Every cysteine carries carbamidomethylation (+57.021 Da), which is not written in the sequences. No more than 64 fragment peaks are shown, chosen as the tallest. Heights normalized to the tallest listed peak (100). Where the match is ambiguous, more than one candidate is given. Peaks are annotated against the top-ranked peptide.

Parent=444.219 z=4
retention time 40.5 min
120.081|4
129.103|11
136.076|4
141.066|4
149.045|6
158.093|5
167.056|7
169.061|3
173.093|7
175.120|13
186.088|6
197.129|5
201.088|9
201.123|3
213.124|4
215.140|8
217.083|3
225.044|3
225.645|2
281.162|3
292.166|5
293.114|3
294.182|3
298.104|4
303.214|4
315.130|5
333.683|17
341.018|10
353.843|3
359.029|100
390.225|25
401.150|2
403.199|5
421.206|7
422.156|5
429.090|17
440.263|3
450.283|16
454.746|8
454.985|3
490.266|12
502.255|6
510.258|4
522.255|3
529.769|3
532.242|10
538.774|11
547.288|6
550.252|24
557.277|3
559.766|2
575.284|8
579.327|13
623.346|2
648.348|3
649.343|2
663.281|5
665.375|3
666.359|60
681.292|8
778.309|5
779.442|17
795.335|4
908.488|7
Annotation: 175.120 = y1 +R; 303.214 = y2 +K; 450.283 = y3 +F; 225.645 = y3++; 579.327 = y4 +Q[Deamidated]; 666.359 = y5 +S; 333.683 = y5++; 779.442 = y6 +I; 390.225 = y6++; 908.488 = y7 +E; 454.746 = y7++; 490.266 = y8++ +A; 547.288 = y9++ +N; 292.166 = b2 +KY; 421.206 = b3 +E; 550.252 = b4 +E; 681.292 = b5 +M; 795.335 = b6 +N; 158.093 = y1-NH3; 648.348 = y5-H2O; 538.774 = y9-NH3++; 403.199 = b3-H2O; 532.242 = b4-H2O; 663.281 = b5-H2O; 778.309 = b6-NH3; 522.255 = a4; 173.093 = internal-AE-CO; 186.088 = internal-NA; 201.088 = internal-AE; 201.123 = internal-IS; 217.083 = internal-SQ[Deamidated]; 293.114 = internal-YE; 315.130 = internal-NAE; 422.156 = internal-YEE; 120.081 = imm(F); 136.076 = imm(Y)
Top hit: KYEEMNAEISQ[Deamidated]FKR
Conf.: high
Modifications: deamidation on Q11; Molecular formula: C77H120N20O26S; Share of listed intensity explained: 60%; Bond coverage: 12 of 13; Protein's organism: Homo sapiens; Order not fixed by the main ion series: K1-Y2

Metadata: The origin of the sample is Homo sapiens. Protease for the digest: trypsin. MS/MS fragmentation: HCD.